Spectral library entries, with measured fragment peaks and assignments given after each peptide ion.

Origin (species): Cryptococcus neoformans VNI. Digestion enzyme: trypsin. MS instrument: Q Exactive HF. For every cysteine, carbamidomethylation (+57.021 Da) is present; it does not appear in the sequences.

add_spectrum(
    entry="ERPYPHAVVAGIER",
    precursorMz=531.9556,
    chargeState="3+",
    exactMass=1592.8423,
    mass_to_charge=[70.066,72.082,74.061,84.082,86.097,102.056,110.072,120.081,129.103,130.066,132.081,136.076,143.118,147.113,159.092,170.061,171.113,171.150,175.120,187.108,213.136,215.104,216.102,221.093,221.129,244.166,246.182,269.125,286.152,288.135,299.104,316.130,320.162,322.165,367.691,376.697,390.694,412.215,417.208,426.213,461.749,474.269,475.747,479.294,488.941,511.283,514.242,522.753,523.247,524.802,525.280,545.306,546.269,560.800,589.313,615.310,643.320,644.375,681.357,743.443,744.351,747.392,780.380,814.482],
    y=[0.374,0.344,0.042,0.049,0.305,0.064,0.182,0.041,0.128,0.051,0.041,0.145,0.101,0.091,0.152,0.095,0.067,0.043,0.214,0.037,0.261,0.034,0.053,0.078,0.047,0.045,0.053,0.075,0.048,0.082,0.063,0.094,0.033,0.112,0.102,0.565,0.995,0.146,0.039,1.000,0.115,0.331,0.516,0.041,0.048,0.035,0.050,0.032,0.118,0.050,0.188,0.575,0.210,0.069,0.040,0.056,0.058,0.612,0.041,0.318,0.033,0.102,0.037,0.152],
    assignment=["imm(P)","imm(V)","","","imm(L/I)","a1","imm(H)","","","","","imm(Y)","internal-AV-28","","","","internal-AV","","y1","","","","","","","","","b2-17","b2","","","","","b5(2+)","","","b6(2+)","","b7-18(2+)","b7(2+)","","y4","b8(2+)","","y13(3+)","","","","","y10(2+)","b9(2+)","y5","b4","b10(2+)","b11(2+)","","b5","y6","","y7","","","b6","y8"]
)
Chance of being right: 99%

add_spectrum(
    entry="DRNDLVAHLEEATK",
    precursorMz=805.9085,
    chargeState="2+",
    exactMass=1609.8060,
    mass_to_charge=[54.519,60.728,70.066,72.081,84.081,86.097,110.071,120.080,129.102,136.075,139.325,147.112,173.128,175.118,182.080,183.122,189.086,212.892,212.905,217.081,229.117,230.149,243.133,248.159,258.144,272.135,273.506,292.366,319.196,330.165,338.592,345.143,380.144,404.188,408.203,442.198,443.204,448.240,459.206,460.209,461.211,484.982,501.203,518.273,544.700,577.281,579.255,582.791,596.280,606.264,614.289,623.274,624.276,646.814,682.332,690.365,713.355,723.850,732.855,741.860,748.395,784.393,796.898,989.529],
    y=[0.054,0.063,0.119,0.172,0.110,0.459,0.112,0.059,0.205,0.161,0.057,0.237,0.078,0.097,0.092,0.061,0.068,0.333,1.000,0.171,0.059,0.116,0.158,0.295,0.101,0.072,0.054,0.060,0.373,0.262,0.057,0.134,0.063,0.070,0.065,0.063,0.089,0.374,0.152,0.242,0.297,0.061,0.515,0.076,0.062,0.237,0.083,0.068,0.130,0.105,0.090,0.134,0.207,0.191,0.327,0.096,0.148,0.132,0.210,0.101,0.249,0.098,0.273,0.062],
    assignment=["","","","imm(V)","imm(K-17)","imm(L/I)","imm(H)","","y1-18","","","y1","","","","","","","","","internal-DL","y2-18","internal-LE","y2","","b2","","","y3","","","","","","","","","y4","","","","","b4","","","y5","","","b5-18","","b5","","","b11(2+)","b12(2+)","y6","b6","b13-18(2+)","b13(2+)","","y13(2+)","b7","p-18(2+)",""]
)
Chance of being right: 99%

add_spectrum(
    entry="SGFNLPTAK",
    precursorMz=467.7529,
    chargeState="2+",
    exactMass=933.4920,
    mass_to_charge=[60.045,70.066,72.081,84.081,86.097,87.056,117.066,120.081,129.102,130.086,136.076,145.061,147.113,177.102,200.139,205.097,218.150,228.134,234.123,245.091,247.107,252.134,262.118,270.145,274.118,292.129,301.186,319.140,319.197,329.182,361.150,375.201,387.213,388.161,389.145,395.726,398.239,406.172,416.250,456.224,458.746,474.234,491.260,502.228,511.324,519.255,529.334,626.350,643.376,790.444,847.464],
    y=[0.151,0.011,0.014,0.014,0.049,0.013,0.120,1.000,0.032,0.023,0.025,0.199,0.087,0.083,0.024,0.044,0.064,0.016,0.015,0.015,0.038,0.016,0.131,0.024,0.019,0.095,0.014,0.025,0.044,0.016,0.058,0.022,0.029,0.011,0.064,0.049,0.067,0.052,0.580,0.011,0.013,0.040,0.025,0.036,0.017,0.043,0.204,0.043,0.351,0.050,0.016],
    assignment=["a1","imm(P)","","imm(K-17)","imm(L/I)","imm(N)","a2","imm(F)","y1-18","y1-17","","b2","y1","internal-GF-28","y2-18","internal-GF","y2","internal-NL","internal-FN-28","","","internal-PTA-18","internal-FN","internal-PTA","b3-18","b3","y3-18","internal-GFN","y3","","","internal-FNL","y7-17(2+)","b4-18","b4-17","y7(2+)","y4-18","b4","y4","","p-18(2+)","","a5","b5-17","y5-18","b5","y5","y6-17","y6","y7","y8"]
)
Chance of being right: 99%